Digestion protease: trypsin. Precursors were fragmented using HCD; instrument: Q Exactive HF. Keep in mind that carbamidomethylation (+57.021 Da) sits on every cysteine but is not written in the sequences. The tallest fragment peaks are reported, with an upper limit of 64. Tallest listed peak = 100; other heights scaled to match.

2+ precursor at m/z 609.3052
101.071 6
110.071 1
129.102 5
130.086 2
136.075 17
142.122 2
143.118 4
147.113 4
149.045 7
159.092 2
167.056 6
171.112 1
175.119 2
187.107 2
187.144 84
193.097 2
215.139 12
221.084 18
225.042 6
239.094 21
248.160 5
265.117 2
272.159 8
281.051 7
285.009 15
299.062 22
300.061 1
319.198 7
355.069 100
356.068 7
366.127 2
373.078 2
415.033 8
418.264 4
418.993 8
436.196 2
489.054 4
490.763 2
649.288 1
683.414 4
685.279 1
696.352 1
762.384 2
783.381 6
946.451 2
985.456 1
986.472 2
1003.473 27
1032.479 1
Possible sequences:
  TIGYSYDVATK (high, 99%)
Chemical formula: C55H84N12O19; Theoretical neutral mass: 1216.5976 Da; Precursor mass error: -1.4 ppm; Share of listed intensity explained: 41%; Backbone bonds with an ion: 8 of 10; Measured neutral mass: 1216.596 Da; Residues the ladder does not order: T1-I2, Y6-D7
Marked peaks: [(129.102, "y_1-H2O"), (130.086, "y_1-NH3"), (136.075, "Y immonium"), (147.113, "y_1"), (187.144, "a_2"), (215.139, "b_2"), (248.160, "y_2"), (272.159, "b_3"), (319.198, "y_3"), (366.127, "int. SYD"), (418.264, "y_4"), (696.352, "y_6"), (783.381, "y_7"), (946.451, "y_8"), (985.456, "y_9-H2O"), (1003.473, "y_9")]